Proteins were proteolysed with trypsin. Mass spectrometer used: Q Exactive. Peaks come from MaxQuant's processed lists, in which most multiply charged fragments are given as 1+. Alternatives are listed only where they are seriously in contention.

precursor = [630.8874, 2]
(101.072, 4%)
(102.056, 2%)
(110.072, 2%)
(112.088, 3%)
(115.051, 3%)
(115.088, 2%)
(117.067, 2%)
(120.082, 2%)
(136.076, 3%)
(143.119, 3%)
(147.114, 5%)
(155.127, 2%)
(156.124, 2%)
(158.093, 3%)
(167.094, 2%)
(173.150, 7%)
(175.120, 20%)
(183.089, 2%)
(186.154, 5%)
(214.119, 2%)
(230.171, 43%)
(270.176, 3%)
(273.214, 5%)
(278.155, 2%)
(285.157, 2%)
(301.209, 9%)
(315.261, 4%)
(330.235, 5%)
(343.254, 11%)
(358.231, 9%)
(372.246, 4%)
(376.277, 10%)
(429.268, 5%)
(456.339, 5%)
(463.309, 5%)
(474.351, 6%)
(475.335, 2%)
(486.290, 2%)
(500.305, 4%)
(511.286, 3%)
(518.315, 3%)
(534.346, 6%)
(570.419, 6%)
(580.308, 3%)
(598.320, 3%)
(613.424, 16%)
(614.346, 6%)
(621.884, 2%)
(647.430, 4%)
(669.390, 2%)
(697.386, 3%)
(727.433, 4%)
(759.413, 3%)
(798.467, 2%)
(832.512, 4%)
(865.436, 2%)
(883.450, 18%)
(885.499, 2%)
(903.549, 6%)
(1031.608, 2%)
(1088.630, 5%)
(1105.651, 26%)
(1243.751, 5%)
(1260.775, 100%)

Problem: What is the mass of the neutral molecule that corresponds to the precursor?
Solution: Neutral mass: 1259.760 Da; formula: (m/z − 1.00728) × 2.

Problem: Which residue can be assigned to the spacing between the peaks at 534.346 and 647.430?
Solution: A gap of 113.084 fits leucine or isoleucine (L/I), residue mass 113.084.

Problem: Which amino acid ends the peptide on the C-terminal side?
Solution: K, that is, lysine.

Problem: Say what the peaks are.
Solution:
m/z 1260.775: precursor
m/z 230.171: tag ion
m/z 376.277: y1
m/z 358.231: b1
m/z 903.549: y7
m/z 614.346: b4
m/z 534.346: y3
m/z 330.235: a1
m/z 463.309: y2
m/z 429.268: b2
m/z 101.072: immonium Q
m/z 832.512: y6
m/z 727.433: b5
m/z 647.430: y4
m/z 621.884: precursor-H2O++
m/z 798.467: b6
m/z 486.290: b3
m/z 885.499: b7

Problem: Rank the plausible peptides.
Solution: [TMT6plex]-QAGQLASK[TMT6plex]
Posterior probability: 99%
Close rivals: none found

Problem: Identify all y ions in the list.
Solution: y1, y2, y3, y4, y6 and y7.

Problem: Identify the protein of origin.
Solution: L-threonine aldolase (ltaA, Q0K830), residues 230 to 237.

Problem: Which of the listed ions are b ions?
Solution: b1, b2, b3, b4, b5, b6 and b7.

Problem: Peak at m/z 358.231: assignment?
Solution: The peak at m/z 358.231 is the ion b1, which here means the first residue (Q), charge 1+.